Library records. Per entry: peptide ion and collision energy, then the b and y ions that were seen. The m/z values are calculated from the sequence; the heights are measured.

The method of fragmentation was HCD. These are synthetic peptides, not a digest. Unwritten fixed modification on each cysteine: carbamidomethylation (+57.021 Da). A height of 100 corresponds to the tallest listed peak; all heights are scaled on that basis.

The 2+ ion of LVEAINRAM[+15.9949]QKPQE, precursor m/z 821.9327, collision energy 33
148.060 1 y1
213.160 17 b2
276.119 7 y2
342.202 8 b3
373.172 100 y3
413.239 11 b4
501.267 11 y4
526.324 2 b5
629.325 2 y5
651.335 6 y11++
684.377 9 b12++
715.856 7 y12++
748.406 5 b13++
765.391 2 y13++
796.468 5 b7
867.505 5 b8
1014.540 5 b9
1117.542 4 y9
1142.599 7 b10
1230.626 2 y10
1270.694 41 b11
1301.663 1 y11
1430.706 2 y12

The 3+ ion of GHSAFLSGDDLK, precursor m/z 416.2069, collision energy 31
147.113 35 y1
195.088 38 b2
260.197 61 y2
282.120 18 b3
307.158 4 b6++
317.656 3 y6++
350.674 1 b7++
353.157 46 b4
375.224 16 y3
490.251 14 y4
500.225 80 b5
547.272 53 y5
595.296 6 y11++
613.309 12 b6
634.304 100 y6
747.388 5 y7

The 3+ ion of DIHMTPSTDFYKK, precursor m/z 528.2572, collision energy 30
147.113 16 y1
229.118 4 b2
275.208 20 y2
293.173 20 y4++
299.636 5 b5++
348.163 25 b6++
350.687 12 y5++
366.177 50 b3
391.679 5 b7++
401.211 13 y6++
438.271 26 y3
442.203 2 b8++
493.253 38 y8++
497.218 29 b4
543.777 6 y9++
585.340 40 y4
598.265 100 b5
609.297 3 y10++
677.827 22 y11++
695.318 2 b6
700.366 49 y5
782.350 9 b7
801.414 38 y6
888.446 23 y7
985.499 14 y8
998.425 7 b9
1086.547 6 y9
1145.493 1 b10
1217.587 1 y10

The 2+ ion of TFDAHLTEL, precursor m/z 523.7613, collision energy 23
132.102 100 y1
249.123 24 b2
261.145 5 y2
362.192 3 y3
364.150 4 b3
393.693 3 b7++
473.237 3 y8++
475.276 1 y4
572.246 2 b5
612.335 2 y5
683.372 3 y6
685.330 5 b6
786.378 11 b7
798.399 41 y7
945.468 4 y8

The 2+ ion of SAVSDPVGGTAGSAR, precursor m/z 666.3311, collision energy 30
159.076 19 b2
246.156 1 y2
258.145 29 b3
345.177 7 b4
436.733 39 y10++
460.204 11 b5
461.247 4 y5
494.246 5 y11++
537.762 2 y12++
557.257 2 b6
562.294 4 y6
587.297 4 y13++
619.316 9 y7
656.325 3 b7
676.337 38 y8
713.346 2 b8
775.406 9 y9
872.458 100 y10
987.485 17 y11
1074.517 34 y12
1173.586 4 y13

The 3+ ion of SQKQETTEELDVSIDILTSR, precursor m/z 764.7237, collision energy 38
175.119 39 y1
216.098 23 b2
262.151 5 y2
363.199 28 y3
472.251 7 b4
476.283 30 y4
531.241 7 b9++
589.367 77 y5
601.294 14 b5
702.342 5 b6
704.394 71 y6
803.389 5 b7
817.478 36 y7
904.510 100 y8
932.432 5 b8
1003.578 33 y9
1061.475 7 b9
1118.605 33 y10
1231.689 4 y11
1289.586 7 b11

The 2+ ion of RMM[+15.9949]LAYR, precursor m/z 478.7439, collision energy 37
175.119 100 y1
288.149 4 b2
338.182 4 y2
409.219 11 y3
435.184 4 b3
522.303 16 y4
548.268 13 b4
619.305 14 b5
782.369 3 b6

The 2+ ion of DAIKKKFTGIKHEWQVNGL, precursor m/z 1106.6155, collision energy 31
187.071 12 b2
300.155 18 b3
303.166 4 y3
402.235 5 y4
428.250 4 b4
530.293 7 y5
556.345 33 b5
684.440 23 b6
716.373 14 y6
748.933 9 b13++
831.509 23 b7
841.972 25 b14++
892.994 12 y15++
906.002 85 b15++
932.556 16 b8
955.536 100 b16++
957.041 17 y16++
982.474 33 y8
1012.557 81 b17++
1041.068 39 b18++
1049.102 36 y18++
1102.662 33 b10
1110.569 26 y9
1230.757 11 b11
1280.675 11 y11
1367.816 5 b12
1381.722 8 y12
1496.858 7 b13
1528.791 9 y13

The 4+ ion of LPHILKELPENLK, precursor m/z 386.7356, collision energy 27
147.113 17 y1
211.144 2 b2
260.197 9 y2
300.671 36 y5++
315.536 1 b8+++
347.887 3 b9+++
348.203 21 b3
351.737 4 b6++
357.213 10 y6++
374.240 26 y3
416.258 40 b7++
445.266 21 y11+++
461.287 16 b4
472.800 11 b8++
477.617 100 y12+++
485.782 9 y8++
503.282 17 y4
521.326 3 b9++
542.324 8 y9++
574.371 4 b5
585.848 3 b10++
598.866 16 y10++
600.335 95 y5
642.869 3 b11++
667.396 18 y11++
702.466 1 b6
713.419 14 y6
831.509 10 b7
842.462 11 y7
970.557 2 y8
1083.641 3 y9

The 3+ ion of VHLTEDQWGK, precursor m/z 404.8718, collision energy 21
147.113 15 y1
204.134 52 y2
237.135 38 b2
259.640 10 y4++
290.658 14 b5++
317.153 16 y5++
348.172 26 b6++
350.219 28 b3
390.214 100 y3
451.266 42 b4
518.272 23 y4
580.309 35 b5
633.299 43 y5
695.336 25 b6
762.342 6 y6
823.394 15 b7

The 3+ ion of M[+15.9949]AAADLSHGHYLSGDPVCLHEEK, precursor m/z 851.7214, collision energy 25
147.113 4 y1
219.080 52 b2
276.155 4 y2
290.117 39 b3
361.154 9 b4
405.198 4 y3
476.181 22 b5
506.250 43 y8++
542.257 9 y4
585.753 39 b11++
589.265 9 b6
642.296 43 b12++
685.812 17 b13++
771.836 100 b15++
773.864 9 y13++
815.372 22 y6
820.362 9 b16++
870.377 9 b9
870.904 22 y15++
982.950 26 y17++
1007.436 9 b10
1011.493 74 y8
1097.005 26 y19++
1168.042 39 y21++
1183.541 26 y10
1203.561 9 y22++
1270.573 39 y11
1383.657 22 y12
1542.664 9 b15

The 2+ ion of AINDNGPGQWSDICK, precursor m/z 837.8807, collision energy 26
147.113 27 y1
185.128 35 b2
299.171 28 b3
307.143 90 y2
414.198 16 b4
420.228 30 y3
528.241 22 b5
535.254 33 y4
545.753 8 y9++
574.264 8 y10++
585.263 22 b6
622.286 87 y5
631.285 5 y11++
745.820 53 y13++
802.362 8 y14++
808.366 100 y6
867.396 7 b9
936.424 6 y7
993.446 15 y8
1053.475 7 b10
1090.499 95 y9
1147.520 100 y10
1261.563 34 y11
1368.618 4 b13
1376.590 24 y12
1490.633 15 y13

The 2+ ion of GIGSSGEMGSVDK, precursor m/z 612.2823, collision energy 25
147.113 3 y1
171.113 28 b2
228.134 12 b3
262.140 8 y2
315.166 11 b4
361.208 3 y3
402.198 5 b5
448.240 4 y4
455.203 5 y9++
498.719 4 y10++
505.262 14 y5
527.229 20 y11++
583.772 5 y12++
588.262 2 b7
636.302 15 y6
719.303 3 b8
765.345 7 y7
822.366 32 y8
909.398 41 y9
962.425 1 b11
996.430 16 y10
1053.452 100 y11
1077.452 2 b12

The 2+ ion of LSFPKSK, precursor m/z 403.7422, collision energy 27
147.113 3 y1
201.123 35 b2
230.150 2 y4++
234.145 10 y2
303.684 27 y5++
347.200 7 y6++
362.240 8 y3
459.293 100 y4
606.361 63 y5
660.372 1 b6
693.393 97 y6